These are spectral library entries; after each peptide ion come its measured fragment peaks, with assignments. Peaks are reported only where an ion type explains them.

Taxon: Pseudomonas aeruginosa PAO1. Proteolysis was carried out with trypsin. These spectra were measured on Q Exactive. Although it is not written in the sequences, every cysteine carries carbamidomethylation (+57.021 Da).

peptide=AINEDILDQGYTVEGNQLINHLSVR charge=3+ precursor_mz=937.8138
157.133|100 a2+ / 175.120|16 y1+ / 185.128|52 b2+ / 244.093|73 internal NE / 299.171|30 b3+ /
359.119|82 internal NED / 361.220|56 y3+ / 543.242|24 b5+ / 611.367|22 y5+ / 656.320|18 b6+ /
725.404|78 y6+ / 838.481|24 y7+ / 951.566|28 y8+ / 1022.015|24 y18++ / 1250.698|64 y11+ /
1379.716|62 y12+
Chance of being right: 99%

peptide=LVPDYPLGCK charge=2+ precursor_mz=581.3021
185.092|24 internal PD-CO / 185.164|71 a2+ / 211.143|4 internal PL / 213.086|60 internal PD / 213.159|15 b2+ /
307.143|5 y2+ / 364.164|33 y3+ / 369.189|4 y6++ / 376.149|25 internal PDY / 428.196|5 internal PLGC /
475.225|54 y8++ / 477.250|5 y4+ / 574.301|100 y5+ / 737.365|53 y6+ / 852.390|27 y7+ /
949.438|49 y8+
Chance of being right: 99%